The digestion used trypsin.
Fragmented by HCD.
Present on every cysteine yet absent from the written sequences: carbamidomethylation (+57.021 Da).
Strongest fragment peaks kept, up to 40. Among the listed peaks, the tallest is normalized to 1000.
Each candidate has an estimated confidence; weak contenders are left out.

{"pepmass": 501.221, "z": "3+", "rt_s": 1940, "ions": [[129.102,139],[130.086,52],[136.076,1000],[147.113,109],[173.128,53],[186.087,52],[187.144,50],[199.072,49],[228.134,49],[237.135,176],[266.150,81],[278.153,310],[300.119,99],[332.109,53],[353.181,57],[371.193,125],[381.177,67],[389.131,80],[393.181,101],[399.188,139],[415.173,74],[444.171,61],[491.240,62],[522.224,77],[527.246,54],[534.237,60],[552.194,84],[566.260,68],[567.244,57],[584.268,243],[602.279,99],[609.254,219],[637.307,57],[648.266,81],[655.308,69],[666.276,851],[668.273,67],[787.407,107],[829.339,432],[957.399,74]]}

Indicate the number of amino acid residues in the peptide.
14 amino acid residues.

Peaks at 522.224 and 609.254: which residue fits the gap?
It works out to 87.030, which fits serine (S) (residue mass 87.032).

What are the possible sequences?
ESTVQGAYGSEDMK (99%)

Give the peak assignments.
mz,ion
129.10,y1-H2O
130.09,y1-NH3
136.08,Imm-Y
147.11,y1
186.09,int. QG
199.07,b2-H2O
228.13,int. VQ
278.15,y2
300.12,b3-H2O
332.11,int. SED
389.13,int. GSED
393.18,y3
399.19,b4-H2O
415.17,y7(2+)
522.22,y4
527.25,b5-H2O
584.27,b6-H2O
602.28,b6
609.25,y5
648.27,y6-H2O
655.31,b7-H2O
666.28,y6
829.34,y7
957.40,y9

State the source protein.
General transcription factor IIE subunit 1 (GTF2E1, P29083), residues 283 to 296.

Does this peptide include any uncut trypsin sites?
Zero.

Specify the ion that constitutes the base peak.
m/z 136.076 is labelled Imm-Y, which refers to the immonium ion of tyrosine.